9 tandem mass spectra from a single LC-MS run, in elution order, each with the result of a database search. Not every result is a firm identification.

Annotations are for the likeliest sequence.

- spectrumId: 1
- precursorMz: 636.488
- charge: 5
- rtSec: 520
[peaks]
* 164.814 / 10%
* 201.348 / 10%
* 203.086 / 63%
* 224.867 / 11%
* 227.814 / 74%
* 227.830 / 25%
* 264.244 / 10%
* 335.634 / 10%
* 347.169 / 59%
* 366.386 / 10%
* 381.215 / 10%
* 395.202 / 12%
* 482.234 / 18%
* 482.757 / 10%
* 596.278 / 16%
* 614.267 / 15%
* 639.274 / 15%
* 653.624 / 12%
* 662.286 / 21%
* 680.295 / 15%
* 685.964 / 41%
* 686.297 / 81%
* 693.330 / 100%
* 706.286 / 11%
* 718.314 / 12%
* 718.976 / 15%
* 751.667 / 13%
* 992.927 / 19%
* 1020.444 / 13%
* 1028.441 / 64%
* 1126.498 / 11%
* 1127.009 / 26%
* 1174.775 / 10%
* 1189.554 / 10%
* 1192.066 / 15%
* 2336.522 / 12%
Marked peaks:
347.169: y6^2+
395.202: y3
482.234: y4
596.278: y5
662.286: b17^3+
685.964: b18^3+
686.297: b18^3+ 13C
693.330: y6
718.314: b19^3+
992.927: b17^2+
1028.441: b18^2+
1126.498: b20^2+
1127.009: b20^2+ 13C
Likeliest peptide: TNNYDKEGHMQYHHTGAAPVYAPNSYGR
Confidence in the match: 90%
Elemental formula: C138H196N42O44S | Theoretical neutral mass: 3177.4111 Da | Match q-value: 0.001

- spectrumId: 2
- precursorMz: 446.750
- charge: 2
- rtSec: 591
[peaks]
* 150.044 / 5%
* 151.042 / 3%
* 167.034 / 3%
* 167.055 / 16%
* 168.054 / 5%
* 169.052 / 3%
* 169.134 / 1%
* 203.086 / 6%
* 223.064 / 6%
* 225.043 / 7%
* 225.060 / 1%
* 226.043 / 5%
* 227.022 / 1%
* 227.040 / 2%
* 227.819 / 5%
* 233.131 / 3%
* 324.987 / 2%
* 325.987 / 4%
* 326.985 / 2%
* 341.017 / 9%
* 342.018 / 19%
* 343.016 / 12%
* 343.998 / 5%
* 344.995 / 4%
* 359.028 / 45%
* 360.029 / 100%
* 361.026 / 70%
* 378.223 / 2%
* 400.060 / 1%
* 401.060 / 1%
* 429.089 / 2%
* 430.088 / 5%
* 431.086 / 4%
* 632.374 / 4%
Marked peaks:
233.131: a2
632.374: y6
Likeliest peptide: M[+15.9949]LGSSLLR
Confidence in the match: 60%

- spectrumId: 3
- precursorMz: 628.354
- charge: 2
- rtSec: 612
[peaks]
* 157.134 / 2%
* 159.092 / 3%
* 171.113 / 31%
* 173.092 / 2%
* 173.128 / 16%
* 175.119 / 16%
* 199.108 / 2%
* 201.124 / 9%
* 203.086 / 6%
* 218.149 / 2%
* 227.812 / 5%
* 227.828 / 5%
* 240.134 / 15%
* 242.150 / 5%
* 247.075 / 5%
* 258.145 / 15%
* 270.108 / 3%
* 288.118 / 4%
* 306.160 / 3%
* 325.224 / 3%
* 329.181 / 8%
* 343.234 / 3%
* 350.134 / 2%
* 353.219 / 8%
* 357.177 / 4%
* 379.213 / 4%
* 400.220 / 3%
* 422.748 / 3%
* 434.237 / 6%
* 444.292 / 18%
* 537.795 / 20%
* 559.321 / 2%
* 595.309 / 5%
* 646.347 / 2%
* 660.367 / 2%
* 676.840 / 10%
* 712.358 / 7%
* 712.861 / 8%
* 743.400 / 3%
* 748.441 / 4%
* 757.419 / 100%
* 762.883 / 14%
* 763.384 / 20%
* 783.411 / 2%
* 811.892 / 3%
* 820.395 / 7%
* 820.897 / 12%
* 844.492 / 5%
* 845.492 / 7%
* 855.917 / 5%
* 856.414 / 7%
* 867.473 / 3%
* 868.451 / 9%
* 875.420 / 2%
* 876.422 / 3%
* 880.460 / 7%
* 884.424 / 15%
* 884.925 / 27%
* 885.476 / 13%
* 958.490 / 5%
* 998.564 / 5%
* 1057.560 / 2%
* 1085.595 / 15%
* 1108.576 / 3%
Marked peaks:
171.113: b2
173.128: int SL-CO
175.119: y1
199.108: int PT
201.124: int SL
240.134: b3-H2O
242.150: int LQ
258.145: b3
329.181: int SLQ
353.219: b4-H2O
379.213: y7^2+
434.237: y8-H2O^2+
444.292: y4
559.321: y5
660.367: y6
757.419: y7
867.473: y8-H2O
868.451: y8-NH3
885.476: y8
998.564: y9
1085.595: y10
Likeliest peptide: AVSLQPTDGLVR
Confidence in the match: 99%
Elemental formula: C54H94N16O18 | Theoretical neutral mass: 1254.6932 Da | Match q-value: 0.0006

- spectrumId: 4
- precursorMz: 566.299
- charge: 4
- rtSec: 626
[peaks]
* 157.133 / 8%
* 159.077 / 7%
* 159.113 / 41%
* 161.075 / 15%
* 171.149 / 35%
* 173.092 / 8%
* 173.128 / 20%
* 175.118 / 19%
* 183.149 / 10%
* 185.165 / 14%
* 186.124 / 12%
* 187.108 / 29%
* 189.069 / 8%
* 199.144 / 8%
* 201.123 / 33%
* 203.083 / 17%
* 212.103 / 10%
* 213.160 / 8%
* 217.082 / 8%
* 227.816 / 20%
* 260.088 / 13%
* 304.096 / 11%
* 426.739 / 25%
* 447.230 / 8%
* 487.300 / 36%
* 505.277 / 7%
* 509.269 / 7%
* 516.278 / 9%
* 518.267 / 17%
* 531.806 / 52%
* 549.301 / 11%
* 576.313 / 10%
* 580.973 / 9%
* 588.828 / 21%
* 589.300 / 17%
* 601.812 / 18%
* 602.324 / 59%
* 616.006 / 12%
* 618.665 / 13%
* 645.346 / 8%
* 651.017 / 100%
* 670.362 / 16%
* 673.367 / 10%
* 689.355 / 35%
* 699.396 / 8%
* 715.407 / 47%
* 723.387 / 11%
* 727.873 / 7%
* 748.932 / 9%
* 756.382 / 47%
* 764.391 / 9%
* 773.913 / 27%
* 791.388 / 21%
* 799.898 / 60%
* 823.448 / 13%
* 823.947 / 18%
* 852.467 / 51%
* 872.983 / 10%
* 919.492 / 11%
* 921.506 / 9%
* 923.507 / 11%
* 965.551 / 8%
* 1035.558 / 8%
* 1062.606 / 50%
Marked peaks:
161.075: a2
175.118: y1
189.069: b2
304.096: b3
516.278: y14^3+
549.301: y15^3+
616.006: y17^3+
723.387: y13^2+
773.913: y14^2+
823.448: y15^2+
823.947: y15^2+ 13C
872.983: y16^2+
923.507: y17^2+
Likeliest peptide: GMDITVVTTAKTDDEGRALLR
Confidence in the match: 90%
Elemental formula: C94H164N28O34S | Theoretical neutral mass: 2261.1685 Da | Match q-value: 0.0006

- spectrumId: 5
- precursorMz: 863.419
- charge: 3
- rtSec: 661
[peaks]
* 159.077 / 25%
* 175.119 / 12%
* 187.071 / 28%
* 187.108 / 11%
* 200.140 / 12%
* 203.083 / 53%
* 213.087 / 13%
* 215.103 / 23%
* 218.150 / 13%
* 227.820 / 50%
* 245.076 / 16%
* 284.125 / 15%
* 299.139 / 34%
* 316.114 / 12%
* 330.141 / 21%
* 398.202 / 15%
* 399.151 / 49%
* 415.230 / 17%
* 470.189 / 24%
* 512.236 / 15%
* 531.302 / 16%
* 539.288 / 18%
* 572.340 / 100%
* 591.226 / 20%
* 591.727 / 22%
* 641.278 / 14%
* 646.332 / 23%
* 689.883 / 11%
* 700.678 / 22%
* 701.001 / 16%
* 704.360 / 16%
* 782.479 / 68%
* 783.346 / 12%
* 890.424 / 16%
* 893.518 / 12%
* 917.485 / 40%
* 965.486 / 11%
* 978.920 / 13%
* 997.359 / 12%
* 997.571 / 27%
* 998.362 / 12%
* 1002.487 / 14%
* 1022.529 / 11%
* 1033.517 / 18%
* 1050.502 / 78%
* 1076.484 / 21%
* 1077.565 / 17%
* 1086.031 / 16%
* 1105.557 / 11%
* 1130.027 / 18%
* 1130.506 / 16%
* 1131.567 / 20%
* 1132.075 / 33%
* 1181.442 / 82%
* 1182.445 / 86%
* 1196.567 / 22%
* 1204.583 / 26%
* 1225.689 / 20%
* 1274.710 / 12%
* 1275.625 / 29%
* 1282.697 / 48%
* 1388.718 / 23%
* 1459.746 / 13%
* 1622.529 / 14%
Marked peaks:
175.119: y1
299.139: a2
531.302: y4
646.332: y5
917.485: y8
1131.567: y20^2+
1132.075: y20^2+ 13C
1204.583: y21-NH3^2+
1388.718: y12
Likeliest peptide: YYSDANNMKLDVEKGTIDVAWR
Confidence in the match: 90%
Elemental formula: C114H174N30O37S | Theoretical neutral mass: 2587.2377 Da | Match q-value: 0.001

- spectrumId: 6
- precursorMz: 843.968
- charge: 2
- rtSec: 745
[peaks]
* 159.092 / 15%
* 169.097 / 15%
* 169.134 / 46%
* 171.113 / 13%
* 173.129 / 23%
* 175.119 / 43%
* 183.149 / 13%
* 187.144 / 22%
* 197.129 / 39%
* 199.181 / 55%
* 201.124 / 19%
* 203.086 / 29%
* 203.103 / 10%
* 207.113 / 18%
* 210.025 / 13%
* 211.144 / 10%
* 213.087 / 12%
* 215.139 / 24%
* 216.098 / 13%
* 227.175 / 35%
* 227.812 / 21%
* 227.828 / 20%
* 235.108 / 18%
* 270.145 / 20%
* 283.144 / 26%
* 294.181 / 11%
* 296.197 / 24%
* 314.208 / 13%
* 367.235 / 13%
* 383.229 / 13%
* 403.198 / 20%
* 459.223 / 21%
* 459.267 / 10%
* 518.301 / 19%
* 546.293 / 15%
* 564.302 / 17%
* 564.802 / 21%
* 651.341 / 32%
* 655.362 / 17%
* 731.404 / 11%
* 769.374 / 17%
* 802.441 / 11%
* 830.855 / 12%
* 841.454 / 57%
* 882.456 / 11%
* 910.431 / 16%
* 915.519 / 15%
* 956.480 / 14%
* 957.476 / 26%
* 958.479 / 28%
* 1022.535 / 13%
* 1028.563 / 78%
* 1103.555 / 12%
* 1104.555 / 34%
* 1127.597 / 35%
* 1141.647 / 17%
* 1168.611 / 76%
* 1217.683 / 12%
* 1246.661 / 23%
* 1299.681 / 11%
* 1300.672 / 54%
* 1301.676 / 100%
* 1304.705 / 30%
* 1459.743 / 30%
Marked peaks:
169.097: b2
270.145: b3
383.229: b4
518.301: a5
546.293: b5
1028.563: y9
1141.647: y10
1304.705: y11
Likeliest peptide: APTLYLPVNTDLEIK
Confidence in the match: 90%
Elemental formula: C78H127N17O24 | Theoretical neutral mass: 1685.9240 Da | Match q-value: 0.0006

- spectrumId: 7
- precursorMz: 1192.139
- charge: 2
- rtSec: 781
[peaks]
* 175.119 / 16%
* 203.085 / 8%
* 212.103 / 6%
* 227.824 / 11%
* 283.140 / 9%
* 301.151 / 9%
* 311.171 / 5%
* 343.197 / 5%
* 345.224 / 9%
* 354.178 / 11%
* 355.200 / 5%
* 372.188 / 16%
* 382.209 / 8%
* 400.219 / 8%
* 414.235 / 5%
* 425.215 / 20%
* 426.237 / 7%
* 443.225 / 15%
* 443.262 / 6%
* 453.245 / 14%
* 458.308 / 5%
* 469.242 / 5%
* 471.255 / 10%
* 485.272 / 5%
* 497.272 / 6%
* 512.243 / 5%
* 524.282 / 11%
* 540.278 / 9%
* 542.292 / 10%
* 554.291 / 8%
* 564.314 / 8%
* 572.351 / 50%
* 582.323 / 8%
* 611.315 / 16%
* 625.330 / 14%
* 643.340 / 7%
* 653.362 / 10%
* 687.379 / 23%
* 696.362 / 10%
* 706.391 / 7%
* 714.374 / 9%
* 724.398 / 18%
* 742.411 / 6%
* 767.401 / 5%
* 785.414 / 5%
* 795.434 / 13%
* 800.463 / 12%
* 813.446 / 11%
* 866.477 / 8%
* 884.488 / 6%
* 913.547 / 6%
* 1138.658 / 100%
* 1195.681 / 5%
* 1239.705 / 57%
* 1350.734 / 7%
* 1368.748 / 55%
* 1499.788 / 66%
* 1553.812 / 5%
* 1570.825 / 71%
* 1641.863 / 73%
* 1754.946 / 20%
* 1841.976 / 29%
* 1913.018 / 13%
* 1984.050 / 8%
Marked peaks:
175.119: y1
203.085: int AM
301.151: int AGTA
311.171: b4-H2O
343.197: int AASL
345.224: y3
382.209: b5-H2O
400.219: b5
443.262: a6
453.245: b6-H2O
458.308: y4
471.255: b6
524.282: b7-H2O
542.292: b7
572.351: y5
611.315: b8-H2O
687.379: y6
724.398: b9-H2O
742.411: b9
795.434: b10-H2O
800.463: y7
813.446: b10
866.477: b11-H2O
884.488: b11
913.547: y8
1138.658: y10
1239.705: y11
1350.734: y12-H2O
1368.748: y12
1499.788: y13
1553.812: y14-NH3
1570.825: y14
1641.863: y15
1754.946: y16
1841.976: y17
1913.018: y18
1984.050: y19
Likeliest peptide: VAGTAAASLAAMETPQLIDNLAVR
Confidence in the match: 99%
Elemental formula: C102H175N29O34S | Theoretical neutral mass: 2382.2577 Da | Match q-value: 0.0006

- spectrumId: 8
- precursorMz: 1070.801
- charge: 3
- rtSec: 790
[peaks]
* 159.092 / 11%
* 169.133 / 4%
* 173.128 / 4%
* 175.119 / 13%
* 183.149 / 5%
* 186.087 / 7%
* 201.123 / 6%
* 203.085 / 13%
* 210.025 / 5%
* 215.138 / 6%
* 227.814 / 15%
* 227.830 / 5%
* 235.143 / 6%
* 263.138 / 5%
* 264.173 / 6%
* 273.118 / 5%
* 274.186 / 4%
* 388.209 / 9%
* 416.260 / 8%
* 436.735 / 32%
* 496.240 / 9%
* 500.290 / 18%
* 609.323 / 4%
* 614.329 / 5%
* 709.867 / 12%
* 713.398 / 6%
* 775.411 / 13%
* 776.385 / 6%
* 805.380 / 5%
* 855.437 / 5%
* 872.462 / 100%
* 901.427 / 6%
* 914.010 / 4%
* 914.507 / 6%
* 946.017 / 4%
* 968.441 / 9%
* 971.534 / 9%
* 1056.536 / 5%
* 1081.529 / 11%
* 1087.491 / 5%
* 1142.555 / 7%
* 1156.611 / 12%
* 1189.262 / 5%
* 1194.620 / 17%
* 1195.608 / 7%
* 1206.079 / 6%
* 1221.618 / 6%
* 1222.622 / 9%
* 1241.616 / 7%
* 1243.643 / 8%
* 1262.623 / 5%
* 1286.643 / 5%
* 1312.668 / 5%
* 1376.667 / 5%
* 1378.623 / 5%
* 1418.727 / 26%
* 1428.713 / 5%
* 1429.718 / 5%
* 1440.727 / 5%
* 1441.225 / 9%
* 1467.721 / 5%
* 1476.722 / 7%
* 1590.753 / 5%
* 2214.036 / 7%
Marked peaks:
235.143: a2
263.138: b2
496.240: y4
609.323: y5
901.427: y7
1087.491: y9
1378.623: y11
Likeliest peptide: VYYPAPFMDNDNLEYYQDAYEIGYEK
Confidence in the match: 60%

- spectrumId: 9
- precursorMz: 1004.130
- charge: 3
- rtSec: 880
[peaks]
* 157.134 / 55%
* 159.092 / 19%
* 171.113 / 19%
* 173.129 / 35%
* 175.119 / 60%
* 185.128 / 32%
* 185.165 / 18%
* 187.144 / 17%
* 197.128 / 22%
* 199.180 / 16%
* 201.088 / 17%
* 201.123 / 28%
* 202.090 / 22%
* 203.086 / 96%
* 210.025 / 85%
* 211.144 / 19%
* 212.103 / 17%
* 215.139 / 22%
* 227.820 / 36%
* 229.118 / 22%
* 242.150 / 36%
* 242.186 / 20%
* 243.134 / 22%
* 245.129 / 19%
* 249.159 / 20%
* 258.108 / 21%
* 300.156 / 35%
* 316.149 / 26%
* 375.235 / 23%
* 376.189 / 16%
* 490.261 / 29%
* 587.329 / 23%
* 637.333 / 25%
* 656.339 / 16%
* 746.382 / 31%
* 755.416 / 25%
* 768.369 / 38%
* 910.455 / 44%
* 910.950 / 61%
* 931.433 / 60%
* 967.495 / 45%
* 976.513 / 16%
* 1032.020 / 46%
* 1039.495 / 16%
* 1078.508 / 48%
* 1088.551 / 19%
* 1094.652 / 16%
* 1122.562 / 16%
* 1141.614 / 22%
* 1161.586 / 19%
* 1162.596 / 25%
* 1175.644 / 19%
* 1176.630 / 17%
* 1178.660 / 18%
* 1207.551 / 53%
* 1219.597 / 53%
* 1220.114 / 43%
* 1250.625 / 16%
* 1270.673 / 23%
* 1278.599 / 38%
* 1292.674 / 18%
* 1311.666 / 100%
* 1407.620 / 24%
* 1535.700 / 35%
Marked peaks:
175.119: y1
242.150: int GIA
249.159: a2
258.108: int GAE
300.156: int IAD
316.149: int DTV
375.235: y3
490.261: y4
637.333: y5
746.382: b7-NH3
768.369: y6
931.433: y7
1078.508: y8
1207.551: y9
1278.599: y10
1407.620: y11
1535.700: y13
Likeliest peptide: YLQSTGIADTVYYGAEAEFYMFDSIR
Confidence in the match: 90%
Elemental formula: C138H196N30O44S | Theoretical neutral mass: 3009.3742 Da | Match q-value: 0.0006

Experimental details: Proteins were subjected to digestion with trypsin. Acquisition instrument: Orbitrap Exploris 240.